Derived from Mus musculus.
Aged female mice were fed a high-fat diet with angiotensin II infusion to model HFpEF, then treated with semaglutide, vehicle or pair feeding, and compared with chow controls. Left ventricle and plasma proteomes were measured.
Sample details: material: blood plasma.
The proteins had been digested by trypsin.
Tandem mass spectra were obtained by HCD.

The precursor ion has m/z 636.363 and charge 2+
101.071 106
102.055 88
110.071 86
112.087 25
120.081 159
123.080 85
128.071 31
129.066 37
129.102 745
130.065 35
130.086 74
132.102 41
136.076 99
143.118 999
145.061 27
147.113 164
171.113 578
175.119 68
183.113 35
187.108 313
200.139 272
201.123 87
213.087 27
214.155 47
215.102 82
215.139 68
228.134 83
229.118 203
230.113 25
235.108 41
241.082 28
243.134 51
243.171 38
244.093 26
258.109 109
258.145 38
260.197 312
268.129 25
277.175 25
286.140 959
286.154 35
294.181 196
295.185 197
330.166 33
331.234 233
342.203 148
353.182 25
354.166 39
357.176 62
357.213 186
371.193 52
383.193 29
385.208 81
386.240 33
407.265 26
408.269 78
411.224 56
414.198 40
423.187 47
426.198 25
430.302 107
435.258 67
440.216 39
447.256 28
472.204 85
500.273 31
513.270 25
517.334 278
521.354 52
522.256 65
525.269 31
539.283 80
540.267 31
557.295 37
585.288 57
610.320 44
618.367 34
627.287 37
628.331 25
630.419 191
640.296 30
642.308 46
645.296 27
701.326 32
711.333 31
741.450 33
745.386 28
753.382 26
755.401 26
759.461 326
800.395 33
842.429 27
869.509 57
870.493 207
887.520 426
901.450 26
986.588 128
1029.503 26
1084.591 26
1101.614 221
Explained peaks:
immonium Q: 101.071
immonium E: 102.055
y1: 132.102
a2: 143.118
b2: 171.113
int. IS-H2O: 183.113
int. SV: 187.108
int. AK: 200.139
int. IS: 201.123
int. DV: 215.102
int. EI-CO: 215.139
int. VQ: 228.134
int. LD: 229.118
int. QE-CO: 230.113
int. EI: 243.134
y2-NH3: 243.171
int. QE: 258.109
a3: 258.145
y2: 260.197
b3-H2O: 268.129
b3: 286.140
int. EIS: 330.166
y3: 331.234
int. QEI-H2O: 353.182
int. VQE: 357.176
a4: 357.213
int. QEI: 371.193
b4: 385.208
int. SVAK: 386.240
y4: 430.302
y8-H2O++: 435.258
int. DVQE: 472.204
b5: 513.270
y5: 517.334
y6: 630.419
b6: 642.308
y7-H2O: 741.450
y7: 759.461
b8: 842.429
y8-H2O: 869.509
y8-NH3: 870.493
y8: 887.520
y9: 986.588
y10-NH3: 1084.591
y10: 1101.614
Rank 1: GLDVQEISVAKL (99%)
PTMs: none
Calculated monoisotopic mass: 1270.7133 Da
Share of listed intensity explained: 67%
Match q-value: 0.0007
Observed mass: 1270.711 Da